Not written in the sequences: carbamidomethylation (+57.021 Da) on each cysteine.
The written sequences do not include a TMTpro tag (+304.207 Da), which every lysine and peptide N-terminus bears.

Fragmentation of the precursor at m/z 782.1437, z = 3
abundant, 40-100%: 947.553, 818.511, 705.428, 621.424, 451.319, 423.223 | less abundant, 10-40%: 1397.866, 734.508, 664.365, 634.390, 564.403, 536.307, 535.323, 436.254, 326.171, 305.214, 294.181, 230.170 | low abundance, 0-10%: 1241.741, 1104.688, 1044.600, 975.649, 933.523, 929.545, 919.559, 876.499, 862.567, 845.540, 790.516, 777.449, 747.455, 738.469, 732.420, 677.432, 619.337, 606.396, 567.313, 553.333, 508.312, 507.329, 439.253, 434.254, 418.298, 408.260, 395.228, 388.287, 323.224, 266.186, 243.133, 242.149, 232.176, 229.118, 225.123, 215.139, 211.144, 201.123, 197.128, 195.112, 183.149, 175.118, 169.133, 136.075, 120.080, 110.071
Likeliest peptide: MVVALEPPVELQLGLK, 99%
Mods: only the fixed ones
Molecular formula: C96[13C]14H188N20[15N]4O28S
Calculated mass: 2343.4097 Da
Matched intensity: 84%
Species: Mus musculus
Precursor neutral mass: 2343.409 Da
Order not shown by the fragments: P8-V9
Peak annotations: int(PV-CO) = 169.13 | int(PP) = 195.11 | int(PV) = 197.13 | int(VE-CO) = 201.12 | int(LE-CO) = 215.14 | int(LE-H2O) = 225.12 | int(VE) = 229.12 | int(LQ) = 242.15 | int(LE) = 243.13 | int(PPV) = 294.18 | cleaved tag = 305.21 | int(PVE) = 326.17 | a1 = 408.26 | int(EPPV) = 423.22 | b1 = 436.25 | int(PVEL) = 439.25 | y1 = 451.32 | a2 = 507.33 | b2 = 535.32 | int(PPVEL) = 536.31 | y2 = 564.40 | int(PVELQ) = 567.31 | a3 = 606.40 | y3 = 621.42 | b3 = 634.39 | int(PPVELQ) = 664.37 | a4 = 677.43 | b4 = 705.43 | y4 = 734.51 | a5 = 790.52 | b5 = 818.51 | y5-NH3 = 845.54 | y5 = 862.57 | a6 = 919.56 | b6-H2O = 929.55 | b6 = 947.55 | y6 = 975.65 | b7 = 1044.60 | y7 = 1104.69 | y10 = 1397.87

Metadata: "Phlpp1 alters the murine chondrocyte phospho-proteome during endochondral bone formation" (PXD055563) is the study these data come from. Material from Mus musculus was analysed. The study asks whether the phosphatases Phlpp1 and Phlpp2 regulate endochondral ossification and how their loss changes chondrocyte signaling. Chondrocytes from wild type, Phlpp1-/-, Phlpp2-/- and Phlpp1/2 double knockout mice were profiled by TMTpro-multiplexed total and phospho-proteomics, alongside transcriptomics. Conditions of this sample: material: chondrocytes; extract: total protein (unenriched); fraction: 03. Digestion protease: trypsin. The spectra were recorded on Orbitrap Fusion Lumos.